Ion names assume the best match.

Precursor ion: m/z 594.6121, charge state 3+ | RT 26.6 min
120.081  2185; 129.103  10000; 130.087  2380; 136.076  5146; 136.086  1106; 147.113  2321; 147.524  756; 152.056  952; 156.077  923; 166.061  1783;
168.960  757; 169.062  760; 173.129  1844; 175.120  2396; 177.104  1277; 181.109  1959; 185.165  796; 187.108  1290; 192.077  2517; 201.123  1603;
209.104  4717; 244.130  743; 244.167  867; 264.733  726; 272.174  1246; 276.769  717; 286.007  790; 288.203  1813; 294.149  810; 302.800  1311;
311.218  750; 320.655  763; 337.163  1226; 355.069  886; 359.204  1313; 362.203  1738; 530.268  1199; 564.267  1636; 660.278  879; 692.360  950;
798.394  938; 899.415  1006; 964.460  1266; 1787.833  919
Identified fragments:
- 147.113: y1
- 362.203: y4
- 564.267: y6
- 692.360: y7
- 209.104: b2
- 337.163: b3
- 129.103: y1-H2O
- 130.087: y1-NH3
- 201.123: y2-NH3
- 181.109: a2
- 120.081: imm. F
- 136.076: imm. Y
Putative IDs:
1) AHQGFNYGNTKSDGSAK: probable
Calculated monoisotopic mass: 1780.8129 Da
Matched intensity: 50%
Cleavages seen: 6 of 16
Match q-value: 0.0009
Precursor neutral mass: 1780.814 Da
Peptide ends: one end was not made by the enzyme
Order not fixed by the main ion series: A1-H2, G4-T10, S12-D13, G14-A16

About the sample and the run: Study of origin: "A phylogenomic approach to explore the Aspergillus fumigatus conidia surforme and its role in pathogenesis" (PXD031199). Cleavage enzyme: trypsin. Mass spectrometer used: Q Exactive HF.